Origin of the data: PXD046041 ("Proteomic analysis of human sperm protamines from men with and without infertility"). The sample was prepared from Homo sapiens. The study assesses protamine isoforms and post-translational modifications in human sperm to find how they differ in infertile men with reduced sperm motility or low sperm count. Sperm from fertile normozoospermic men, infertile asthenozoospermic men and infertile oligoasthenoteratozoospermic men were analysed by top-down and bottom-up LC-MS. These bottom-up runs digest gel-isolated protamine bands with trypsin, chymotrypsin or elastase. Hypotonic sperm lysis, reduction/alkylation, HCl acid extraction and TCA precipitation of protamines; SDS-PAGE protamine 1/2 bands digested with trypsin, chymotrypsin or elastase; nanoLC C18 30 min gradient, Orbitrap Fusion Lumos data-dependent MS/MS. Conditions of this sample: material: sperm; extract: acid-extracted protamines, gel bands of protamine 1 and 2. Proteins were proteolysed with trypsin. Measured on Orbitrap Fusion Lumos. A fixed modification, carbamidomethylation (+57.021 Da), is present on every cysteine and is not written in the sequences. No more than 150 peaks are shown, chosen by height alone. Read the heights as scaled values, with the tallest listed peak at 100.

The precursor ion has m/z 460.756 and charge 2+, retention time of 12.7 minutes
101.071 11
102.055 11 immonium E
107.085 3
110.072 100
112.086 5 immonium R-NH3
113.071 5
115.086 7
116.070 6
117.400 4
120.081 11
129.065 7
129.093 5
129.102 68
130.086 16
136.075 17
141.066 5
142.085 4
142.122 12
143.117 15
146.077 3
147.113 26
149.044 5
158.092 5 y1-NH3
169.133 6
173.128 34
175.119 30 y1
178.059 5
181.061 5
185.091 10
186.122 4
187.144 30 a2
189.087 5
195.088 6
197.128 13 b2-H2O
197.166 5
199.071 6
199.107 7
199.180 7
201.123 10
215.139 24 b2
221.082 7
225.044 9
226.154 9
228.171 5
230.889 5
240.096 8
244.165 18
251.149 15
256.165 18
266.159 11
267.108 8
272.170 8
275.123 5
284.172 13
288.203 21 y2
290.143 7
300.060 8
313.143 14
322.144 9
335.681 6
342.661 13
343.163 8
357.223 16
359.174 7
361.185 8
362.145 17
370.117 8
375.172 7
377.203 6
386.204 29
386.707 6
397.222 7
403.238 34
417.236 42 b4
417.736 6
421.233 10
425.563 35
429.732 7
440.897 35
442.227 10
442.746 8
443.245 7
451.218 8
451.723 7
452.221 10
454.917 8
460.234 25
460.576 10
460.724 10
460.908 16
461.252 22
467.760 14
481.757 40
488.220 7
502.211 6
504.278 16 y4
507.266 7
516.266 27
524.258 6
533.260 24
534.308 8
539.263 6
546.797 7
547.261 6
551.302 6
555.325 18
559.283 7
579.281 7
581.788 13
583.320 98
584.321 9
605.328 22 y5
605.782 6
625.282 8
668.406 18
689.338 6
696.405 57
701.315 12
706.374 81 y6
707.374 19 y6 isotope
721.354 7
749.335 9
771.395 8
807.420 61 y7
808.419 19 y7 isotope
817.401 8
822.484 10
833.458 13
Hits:
  ITTTSEIR (prob. 0.99)
PTMs: none | Calculated monoisotopic mass: 919.4975 Da | Backbone bonds with an ion: 6 of 7 | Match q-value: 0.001 | Observed mass: 919.497 Da